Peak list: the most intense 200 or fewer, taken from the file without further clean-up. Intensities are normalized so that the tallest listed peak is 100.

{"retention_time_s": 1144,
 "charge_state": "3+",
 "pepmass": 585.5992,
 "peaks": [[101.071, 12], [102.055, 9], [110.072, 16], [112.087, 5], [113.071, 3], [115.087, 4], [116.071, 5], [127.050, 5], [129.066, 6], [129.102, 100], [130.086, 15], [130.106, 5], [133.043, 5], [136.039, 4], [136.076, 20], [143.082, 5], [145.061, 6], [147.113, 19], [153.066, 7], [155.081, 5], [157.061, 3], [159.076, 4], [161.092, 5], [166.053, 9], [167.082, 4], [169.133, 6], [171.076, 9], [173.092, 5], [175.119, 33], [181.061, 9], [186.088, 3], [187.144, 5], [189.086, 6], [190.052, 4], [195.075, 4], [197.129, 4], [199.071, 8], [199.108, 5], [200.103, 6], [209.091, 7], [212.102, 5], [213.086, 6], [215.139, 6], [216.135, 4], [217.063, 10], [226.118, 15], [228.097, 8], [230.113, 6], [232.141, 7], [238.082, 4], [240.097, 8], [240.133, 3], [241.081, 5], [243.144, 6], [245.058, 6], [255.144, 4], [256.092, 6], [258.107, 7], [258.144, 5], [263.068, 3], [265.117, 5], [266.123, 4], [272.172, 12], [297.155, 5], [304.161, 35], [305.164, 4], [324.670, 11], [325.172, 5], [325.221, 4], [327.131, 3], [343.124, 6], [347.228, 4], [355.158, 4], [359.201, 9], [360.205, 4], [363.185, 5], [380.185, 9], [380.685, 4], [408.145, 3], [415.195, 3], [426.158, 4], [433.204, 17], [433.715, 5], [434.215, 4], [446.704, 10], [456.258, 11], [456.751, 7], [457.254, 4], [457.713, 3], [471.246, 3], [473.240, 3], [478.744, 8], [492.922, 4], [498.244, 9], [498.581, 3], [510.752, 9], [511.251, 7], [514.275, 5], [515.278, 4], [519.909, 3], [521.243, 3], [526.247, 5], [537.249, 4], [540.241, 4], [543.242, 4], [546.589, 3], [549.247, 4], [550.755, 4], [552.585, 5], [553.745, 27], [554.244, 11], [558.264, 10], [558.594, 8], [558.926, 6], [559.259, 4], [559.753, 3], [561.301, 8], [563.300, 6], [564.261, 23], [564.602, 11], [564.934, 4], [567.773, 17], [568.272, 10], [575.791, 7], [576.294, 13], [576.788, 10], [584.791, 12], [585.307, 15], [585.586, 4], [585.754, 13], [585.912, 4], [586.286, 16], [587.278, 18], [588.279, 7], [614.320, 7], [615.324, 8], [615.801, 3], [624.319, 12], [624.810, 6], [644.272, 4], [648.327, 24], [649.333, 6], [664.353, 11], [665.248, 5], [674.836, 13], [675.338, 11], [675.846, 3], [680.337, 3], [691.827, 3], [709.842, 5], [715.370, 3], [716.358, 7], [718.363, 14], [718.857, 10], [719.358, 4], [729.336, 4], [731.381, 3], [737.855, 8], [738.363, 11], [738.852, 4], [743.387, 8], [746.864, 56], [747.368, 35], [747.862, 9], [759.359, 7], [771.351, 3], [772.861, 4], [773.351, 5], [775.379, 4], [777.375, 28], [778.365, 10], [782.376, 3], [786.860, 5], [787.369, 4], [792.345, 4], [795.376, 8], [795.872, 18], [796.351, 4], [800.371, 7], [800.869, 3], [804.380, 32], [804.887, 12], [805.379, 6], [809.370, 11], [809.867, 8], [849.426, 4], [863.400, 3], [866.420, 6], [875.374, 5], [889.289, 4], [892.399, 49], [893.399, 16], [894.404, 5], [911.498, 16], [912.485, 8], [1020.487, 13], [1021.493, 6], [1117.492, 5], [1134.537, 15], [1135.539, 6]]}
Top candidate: M[+15.9949]N[+0.9840]GSTLNKDESKEER
How sure: near certain
Modifications: oxidation on M1 and deamidation on N2 | Precursor error: -1.8 ppm | Share of listed intensity explained: 38% | Cleavages seen: 14 of 14 | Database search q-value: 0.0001 | Protein match: Ubiquitin carboxyl-terminal hydrolase 48 (USP48, Q86UV5) | Organism: Homo sapiens | Measured neutral mass: 1753.776 Da
Marked peaks: 746.864 y(13)++, 892.399 y(7), 747.368 y(13)++ M+1, 304.161 y(2), 175.119 y(1), 804.380 y(14)++, 777.375 y(6), 648.327 y(5), 795.872 y(14)-NH3++, 433.204 y(3), 567.773 y(9)++, 893.399 y(7) M+1, 1134.537 y(9), 718.363 y(12)++, 674.836 y(11)++, 1020.487 y(8), 804.887 y(14)++ M+1, 624.319 y(10)++, 738.363 y(13)-H2O++ M+1, 324.670 y(5)++, 675.338 y(11)++ M+1, 446.704 y(7)++, 568.272 y(9)++ M+1, 102.055 imm(E), 510.752 y(8)++, 498.244 y(13)+++, 380.185 y(6)-H2O++, 561.301 y(4), 795.376 y(14)-H2O++, 737.855 y(13)-H2O++, 199.071 b(2)-CH4SO, 511.251 y(8)++ M+1, 759.359 y(6)-H2O, 649.333 y(5) M+1, 1135.539 y(9) M+1, 1021.493 y(8) M+1, 343.124 b(4)-CH4SO, 245.058 b(2)-H2O, 256.092 b(3)-CH4SO, 112.087 imm(R-NH3), 709.842 y(12)-NH3++, 875.374 y(7)-NH3, 325.172 y(5)++ M+1, 894.404 y(7) M+2, 380.685 y(6)-H2O++ M+1, 305.164 y(2) M+1, 863.400 b(8), 263.068 b(2), 498.581 y(13)+++ M+1, 675.846 y(11)++ M+2, 415.195 y(3)-H2O, 615.801 y(10)-NH3++

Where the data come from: The sample was prepared from Homo sapiens. The sample: strain: VCaP; material: prostate cancer cell line. The digesting enzyme was trypsin. Note that the data were acquired on Q Exactive Plus with HCD fragmentation.